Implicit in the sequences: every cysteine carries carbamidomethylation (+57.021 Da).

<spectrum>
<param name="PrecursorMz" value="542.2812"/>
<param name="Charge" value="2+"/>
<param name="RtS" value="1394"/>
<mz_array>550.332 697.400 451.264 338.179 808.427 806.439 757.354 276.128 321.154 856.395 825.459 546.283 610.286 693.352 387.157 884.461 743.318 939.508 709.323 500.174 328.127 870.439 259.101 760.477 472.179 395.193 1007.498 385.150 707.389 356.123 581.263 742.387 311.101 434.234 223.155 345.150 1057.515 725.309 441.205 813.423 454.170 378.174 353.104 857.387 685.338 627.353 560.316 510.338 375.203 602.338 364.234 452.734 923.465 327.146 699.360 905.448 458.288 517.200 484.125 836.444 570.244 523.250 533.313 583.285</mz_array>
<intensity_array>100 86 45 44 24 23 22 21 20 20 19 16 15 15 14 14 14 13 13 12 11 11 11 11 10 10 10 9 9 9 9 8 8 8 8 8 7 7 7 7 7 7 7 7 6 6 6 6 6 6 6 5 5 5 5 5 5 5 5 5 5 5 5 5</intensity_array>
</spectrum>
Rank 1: AQAALFGSYR [90%]
PTMs: none; Precursor mass error: -2.8 ppm; Matched intensity: 11%; Bond coverage: 4 of 9; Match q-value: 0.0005; Neutral mass: 1082.548 Da; Residues the ladder does not order: A1-Q2, L5-S8, Y9-R10
Interpreted peaks: y2-17 (321.154), y2 (338.179), y6 (742.387), y7 (813.423), y8 (884.461)

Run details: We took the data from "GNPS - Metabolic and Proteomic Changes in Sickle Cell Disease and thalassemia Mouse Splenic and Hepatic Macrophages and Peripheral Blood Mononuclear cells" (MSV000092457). Sample source (organism): Mus musculus. Sample details: material: spleen macrophages; health: beta-thalassemia; genotype: Hbbth3/+ (heterozygous beta1/beta2 globin deletion). The protease here was trypsin. The data come from timsTOF Pro 2.